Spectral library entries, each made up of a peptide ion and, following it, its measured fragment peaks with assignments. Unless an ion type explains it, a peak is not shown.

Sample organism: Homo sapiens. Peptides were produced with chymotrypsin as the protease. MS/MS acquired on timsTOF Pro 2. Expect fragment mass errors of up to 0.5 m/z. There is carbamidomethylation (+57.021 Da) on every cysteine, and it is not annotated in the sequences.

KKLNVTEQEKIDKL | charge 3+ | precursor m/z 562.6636
557.01;100.0 <parent-H2O+++>, 779.46;66.1 <y13++>, 777.96;42.3 <b13++>, 715.41;41.9 <y12++>,
745.45;27.5 <y6+>, 713.91;24.8 <b12++>, 375.25;22.0 <y3+>, 616.42;20.0 <y5+>,
583.42;19.9 <b5+>, 658.87;19.8 <y11++>, 1002.54;16.2 <y8+>, 357.25;12.5 <y3-H2O+>,
488.33;11.9 <y4+>
Estimated confidence: near certain

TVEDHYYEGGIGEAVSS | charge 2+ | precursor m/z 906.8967
761.34;100.0 <b14++>, 810.87;65.5 <b15++>, 725.83;40.7 <b13++>, 549.28;36.6 <y6+>,
363.22;21.5 <y4+>, 776.39;21.5 <y9+>, 897.90;21.2 <parent-H2O++>, 661.31;18.6 <b12++>,
345.17;12.7 <y4-H2O+>, 717.32;9.9 <a6+>, 492.26;9.2 <y5+>
Estimated confidence: near certain

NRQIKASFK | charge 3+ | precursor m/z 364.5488
640.41;100.0 <b5+>, 512.32;38.9 <b4+>, 641.41;28.5 <b5+ isotope>, 711.44;19.1 <b6+>,
693.43;13.0 <y6+>, 411.29;10.7 <y7++>, 399.28;10.0 <b3+>, 356.24;9.7 <b6++>,
347.25;9.4 <y6++ or b6-H2O++>, 798.47;8.0 <b7+>, 712.46;7.1 <b6+ isotope>, 254.16;6.7 <b2-NH3+>
Estimated confidence: near certain